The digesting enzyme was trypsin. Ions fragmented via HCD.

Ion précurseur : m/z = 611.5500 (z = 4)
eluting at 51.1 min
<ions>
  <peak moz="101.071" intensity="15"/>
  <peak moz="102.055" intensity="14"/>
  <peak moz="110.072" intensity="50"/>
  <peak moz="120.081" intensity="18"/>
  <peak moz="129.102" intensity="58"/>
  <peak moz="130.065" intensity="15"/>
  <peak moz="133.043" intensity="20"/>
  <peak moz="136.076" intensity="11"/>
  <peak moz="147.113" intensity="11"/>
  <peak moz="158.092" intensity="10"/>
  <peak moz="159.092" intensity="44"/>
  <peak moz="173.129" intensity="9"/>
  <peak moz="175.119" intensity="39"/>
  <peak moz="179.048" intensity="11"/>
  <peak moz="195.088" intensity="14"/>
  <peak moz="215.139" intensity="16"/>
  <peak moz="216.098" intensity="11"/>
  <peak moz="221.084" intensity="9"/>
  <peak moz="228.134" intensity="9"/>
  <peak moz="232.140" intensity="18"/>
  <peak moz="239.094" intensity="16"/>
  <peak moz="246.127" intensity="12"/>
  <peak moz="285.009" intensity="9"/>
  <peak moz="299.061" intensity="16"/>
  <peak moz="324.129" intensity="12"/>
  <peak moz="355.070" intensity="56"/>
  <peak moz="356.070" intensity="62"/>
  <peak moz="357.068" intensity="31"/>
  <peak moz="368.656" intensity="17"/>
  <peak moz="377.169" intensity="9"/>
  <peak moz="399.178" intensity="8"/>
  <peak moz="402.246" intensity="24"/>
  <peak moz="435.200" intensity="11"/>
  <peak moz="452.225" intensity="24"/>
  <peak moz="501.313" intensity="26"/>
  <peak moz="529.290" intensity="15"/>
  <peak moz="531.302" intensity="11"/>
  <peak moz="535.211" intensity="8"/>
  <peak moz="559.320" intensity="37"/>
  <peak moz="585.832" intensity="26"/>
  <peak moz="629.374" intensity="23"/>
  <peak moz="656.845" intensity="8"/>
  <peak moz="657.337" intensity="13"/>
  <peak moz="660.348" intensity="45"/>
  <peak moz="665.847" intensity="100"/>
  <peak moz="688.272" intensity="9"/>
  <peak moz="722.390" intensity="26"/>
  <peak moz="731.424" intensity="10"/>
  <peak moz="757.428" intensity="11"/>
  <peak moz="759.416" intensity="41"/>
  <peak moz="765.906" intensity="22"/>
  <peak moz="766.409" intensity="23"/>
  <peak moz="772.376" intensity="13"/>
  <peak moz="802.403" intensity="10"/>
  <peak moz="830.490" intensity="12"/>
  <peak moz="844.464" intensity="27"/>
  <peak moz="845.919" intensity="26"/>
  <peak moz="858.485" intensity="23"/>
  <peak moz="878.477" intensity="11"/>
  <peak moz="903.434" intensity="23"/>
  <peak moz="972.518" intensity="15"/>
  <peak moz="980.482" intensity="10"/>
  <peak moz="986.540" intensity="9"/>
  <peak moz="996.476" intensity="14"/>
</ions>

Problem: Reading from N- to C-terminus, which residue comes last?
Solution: Arginine, symbol R.

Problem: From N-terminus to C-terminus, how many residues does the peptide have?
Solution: The peptide has 20 residues.

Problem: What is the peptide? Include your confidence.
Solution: KEGHWDC[Carbamidomethyl]SIC[Carbamidomethyl]LVRNEPTVSR, probability 90%

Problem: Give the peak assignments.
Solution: 175.119 (y1), 559.320 (y5), 802.403 (y7), 529.290 (y9^2+), 585.832 (y10^2+), 665.847 (y11^2+), 722.390 (y12^2+), 765.906 (y13^2+), 845.919 (y14^2+), 903.434 (y15^2+), 996.476 (y16^2+), 452.225 (b4), 377.169 (b6^2+), 158.092 (y1-NH3), 656.845 (y11-H2O^2+), 657.337 (y11-NH3^2+), 435.200 (b4-NH3), 368.656 (b6-NH3^2+), 324.129 (int. EGH), 102.055 (immonium E), 110.072 (immonium H), 133.043 (immonium C(cam)), 159.092 (immonium W), 766.409 (y13^2+ iso1)

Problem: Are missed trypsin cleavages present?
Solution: 2 skipped, after K1 and R13.

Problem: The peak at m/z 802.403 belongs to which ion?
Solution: m/z 802.403, ion y7, the last 7 residues (NEPTVSR), charge 1+.

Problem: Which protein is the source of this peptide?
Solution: E3 SUMO-protein ligase RanBP2 (RANBP2, P49792), residues 1415 to 1434.